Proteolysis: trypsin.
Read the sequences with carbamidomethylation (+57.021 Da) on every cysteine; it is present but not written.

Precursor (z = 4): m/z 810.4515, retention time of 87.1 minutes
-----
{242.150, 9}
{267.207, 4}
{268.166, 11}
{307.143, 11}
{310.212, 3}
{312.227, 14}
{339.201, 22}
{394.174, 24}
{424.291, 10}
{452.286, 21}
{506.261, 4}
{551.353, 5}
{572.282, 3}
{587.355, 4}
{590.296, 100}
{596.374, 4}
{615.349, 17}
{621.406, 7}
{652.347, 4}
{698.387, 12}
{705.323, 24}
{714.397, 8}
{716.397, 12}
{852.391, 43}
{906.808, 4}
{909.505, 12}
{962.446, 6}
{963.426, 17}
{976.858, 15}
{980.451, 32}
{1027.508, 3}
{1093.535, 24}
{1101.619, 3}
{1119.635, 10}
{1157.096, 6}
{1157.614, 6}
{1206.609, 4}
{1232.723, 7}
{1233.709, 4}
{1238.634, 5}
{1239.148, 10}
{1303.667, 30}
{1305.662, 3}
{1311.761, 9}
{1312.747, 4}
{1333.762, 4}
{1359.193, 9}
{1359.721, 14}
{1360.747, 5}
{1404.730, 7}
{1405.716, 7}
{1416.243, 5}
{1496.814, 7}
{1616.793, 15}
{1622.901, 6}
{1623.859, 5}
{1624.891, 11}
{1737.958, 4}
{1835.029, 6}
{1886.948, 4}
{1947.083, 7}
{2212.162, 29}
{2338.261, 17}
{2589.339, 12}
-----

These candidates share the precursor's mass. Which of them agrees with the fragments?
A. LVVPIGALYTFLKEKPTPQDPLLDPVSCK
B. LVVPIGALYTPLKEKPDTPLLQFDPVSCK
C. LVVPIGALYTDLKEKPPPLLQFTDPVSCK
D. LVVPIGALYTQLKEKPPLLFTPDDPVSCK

The peptide is LVVPIGALYTPLKEKPDTPLLQFDPVSCK (B). Matches (b and y ions) = 11 for A, 18 for B, 11 for C and 10 for D.

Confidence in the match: near certain, 99%
Matched peaks:
ion	m/z
internal-LQ	242.150
internal-PIG	268.166
y2	307.143
internal-VPI	310.212
b3	312.227
internal-PIGA	339.201
y3	394.174
internal-PLLQ	452.286
y5-H2O	572.282
y5	590.296
internal-PLKEK	596.374
internal-PIGALY	615.349
y11^2+	652.347
y6	705.323
y7	852.391
y8-H2O	962.446
y8-NH3	963.426
y8	980.451
y9	1093.535
y20^2+	1157.096
y10	1206.609
y21^2+	1238.634
y11	1303.667
y24^2+	1359.193
y12	1404.730
y14	1616.793
y19	2212.162
y22	2589.339